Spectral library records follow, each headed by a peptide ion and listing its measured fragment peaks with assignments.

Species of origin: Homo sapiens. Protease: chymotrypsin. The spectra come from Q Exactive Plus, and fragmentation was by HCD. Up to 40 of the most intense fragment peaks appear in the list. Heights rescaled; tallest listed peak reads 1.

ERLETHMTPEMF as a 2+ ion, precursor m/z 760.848
104.05, 0.226 = immonium M
110.07, 0.194 = immonium H
120.08, 0.259 = immonium F
129.10, 0.406
136.08, 0.155
166.09, 0.222 = y1+
173.13, 0.153
199.11, 0.267 = int TP
201.12, 0.242
205.10, 0.180
210.02, 0.183
215.14, 0.745
227.10, 0.974 = int PE
228.13, 0.221
297.13, 0.335 = y2+
328.15, 0.171 = int TPE
358.14, 0.554 = int PEM
383.69, 0.254 = b6++
449.22, 0.198 = b7++
477.73, 0.168
490.73, 0.215 = b8-H2O++
499.74, 0.661 = b8++
523.22, 0.774 = y4+
528.28, 0.139 = b4+
598.79, 0.162
603.78, 0.234 = b10-H2O++
612.79, 1.000 = b10++
624.27, 0.166 = y5+
629.33, 0.135 = b5+
678.30, 0.205 = b11++
732.42, 0.187
752.34, 0.185 = prec-NH3++
766.38, 0.360 = b6+
869.43, 0.179 = a7+
897.42, 0.368 = b7+
954.45, 0.358
970.47, 0.232 = a8+
980.46, 0.410 = b8-H2O+
998.47, 0.926 = b8+
1224.56, 0.137 = b10+
P(correct): 0.98